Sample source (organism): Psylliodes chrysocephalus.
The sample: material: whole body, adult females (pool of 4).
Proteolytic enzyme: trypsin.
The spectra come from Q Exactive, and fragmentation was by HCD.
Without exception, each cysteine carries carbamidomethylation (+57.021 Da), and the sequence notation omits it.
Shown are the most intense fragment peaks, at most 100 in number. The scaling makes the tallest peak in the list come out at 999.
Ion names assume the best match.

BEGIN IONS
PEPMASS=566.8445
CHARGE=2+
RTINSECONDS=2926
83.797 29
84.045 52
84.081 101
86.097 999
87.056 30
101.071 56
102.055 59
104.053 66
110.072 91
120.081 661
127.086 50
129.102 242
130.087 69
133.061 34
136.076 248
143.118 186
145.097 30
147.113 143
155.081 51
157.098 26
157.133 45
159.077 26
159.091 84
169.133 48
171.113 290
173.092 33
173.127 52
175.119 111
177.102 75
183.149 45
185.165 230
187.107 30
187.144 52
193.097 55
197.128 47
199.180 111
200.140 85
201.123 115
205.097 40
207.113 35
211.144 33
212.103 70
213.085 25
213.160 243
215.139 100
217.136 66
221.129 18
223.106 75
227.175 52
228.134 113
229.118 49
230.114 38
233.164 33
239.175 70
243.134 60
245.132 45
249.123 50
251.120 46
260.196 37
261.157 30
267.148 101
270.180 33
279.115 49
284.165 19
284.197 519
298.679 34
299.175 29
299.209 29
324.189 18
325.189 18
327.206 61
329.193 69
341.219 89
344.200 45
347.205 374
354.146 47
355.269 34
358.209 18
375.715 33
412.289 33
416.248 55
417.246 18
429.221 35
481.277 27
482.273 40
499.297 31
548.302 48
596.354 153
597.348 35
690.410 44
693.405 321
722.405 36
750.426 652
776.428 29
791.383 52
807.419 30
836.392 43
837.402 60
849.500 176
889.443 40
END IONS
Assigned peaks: 175.12 y1 +R, 329.19 y3 +PG, 499.30 y5 +GL, 596.35 y6 +P, 298.68 y6²⁺, 693.41 y7 +P, 347.21 y7²⁺, 750.43 y8 +G, 375.72 y8²⁺, 849.50 y9 +V, 171.11 b2 +GI, 284.20 b3 +L, 482.27 y5-NH3, 143.12 a2, 127.09 GP-CO internal, 129.10 VG-CO internal, 155.08 GP internal, 157.10 VG internal, 183.15 LP-CO internal, 185.17 LV-CO internal, 199.18 IL-CO internal, 211.14 LP internal, 213.16 LV internal, 227.18 IL internal, 270.18 LVG internal, 325.19 GLPG internal, 86.10 imm L/I
Hits:
- GILVGPPGLPGR - 99%
Precursor error: -1.7 ppm
Matched intensity: 53%
Cleavages seen: 8 of 11
Taxon: Psylliodes chrysocephalus
Precursor neutral mass: 1131.674 Da